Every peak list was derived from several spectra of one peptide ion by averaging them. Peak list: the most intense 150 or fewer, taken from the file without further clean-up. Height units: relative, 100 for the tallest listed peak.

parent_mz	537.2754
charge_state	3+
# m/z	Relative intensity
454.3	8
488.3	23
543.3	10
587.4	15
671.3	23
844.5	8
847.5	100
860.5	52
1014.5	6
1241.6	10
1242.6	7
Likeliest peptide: VIGVGGGGGN[Deamidated]AVEHMVR
P(correct): 60%
Peak identities: 671.3 = y5, 1241.6 = y13, 1242.6 = y13 isotope

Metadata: Sampled organism(s): Escherichia coli. The data were collected using HCD fragmentation. Fragments were measured at unit resolution, so match them within 0.5 m/z.